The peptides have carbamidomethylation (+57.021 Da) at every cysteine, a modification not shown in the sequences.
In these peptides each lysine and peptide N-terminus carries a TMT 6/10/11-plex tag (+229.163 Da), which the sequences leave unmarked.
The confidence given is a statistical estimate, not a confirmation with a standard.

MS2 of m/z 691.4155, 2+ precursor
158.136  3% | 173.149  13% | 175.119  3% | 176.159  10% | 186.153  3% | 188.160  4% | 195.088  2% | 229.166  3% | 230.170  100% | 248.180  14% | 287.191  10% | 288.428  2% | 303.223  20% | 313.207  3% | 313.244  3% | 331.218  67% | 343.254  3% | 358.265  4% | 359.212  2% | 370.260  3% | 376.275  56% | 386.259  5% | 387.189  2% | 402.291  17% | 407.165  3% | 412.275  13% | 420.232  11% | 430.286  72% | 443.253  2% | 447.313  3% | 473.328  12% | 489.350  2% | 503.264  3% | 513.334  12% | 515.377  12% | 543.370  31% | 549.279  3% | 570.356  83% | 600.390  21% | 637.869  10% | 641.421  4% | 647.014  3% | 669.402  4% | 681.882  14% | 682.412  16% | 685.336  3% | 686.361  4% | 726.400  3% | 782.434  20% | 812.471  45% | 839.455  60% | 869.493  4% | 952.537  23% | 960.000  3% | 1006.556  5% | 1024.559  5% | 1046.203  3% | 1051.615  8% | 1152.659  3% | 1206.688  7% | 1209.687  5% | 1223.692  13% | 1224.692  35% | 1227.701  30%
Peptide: TVIGPDGHK (near certain, 99%)
Elemental formula: C56[13C]8H106N14[15N]2O17; Intensity explained: 73%; Cleavages seen: 7 of 8; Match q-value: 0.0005
Peak assignments:
230.170 → intact tag
570.356 → y3
430.286 → b2
331.218 → b1
839.455 → y6
376.275 → y1
812.471 → b6
543.370 → b3
952.537 → y7
600.390 → b4
303.223 → a1
782.434 → y5
402.291 → a2
682.412 → parent-H2O²⁺
412.275 → b2-H2O
515.377 → a3
513.334 → y2
420.232 → y6²⁺
1051.615 → y8
1006.556 → b8
869.493 → b7
358.265 → y1-H2O
407.165 → internal PDGH
195.088 → internal GH

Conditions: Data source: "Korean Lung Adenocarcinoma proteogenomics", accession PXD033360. The sample derives from Homo sapiens. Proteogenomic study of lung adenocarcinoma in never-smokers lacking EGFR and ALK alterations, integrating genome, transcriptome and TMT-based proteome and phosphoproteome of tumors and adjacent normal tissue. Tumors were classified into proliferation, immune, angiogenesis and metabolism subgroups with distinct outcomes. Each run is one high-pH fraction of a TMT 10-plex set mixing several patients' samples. The sample: material: lung tissue; clinical group: never-smoker lung adenocarcinoma without EGFR or ALK alteration; extract: tryptic peptides, high-pH reversed-phase fraction, global proteome; fraction: 23. The peptides come from proteins digested with trypsin. The instrument was Q Exactive, and the fragmentation method was HCD.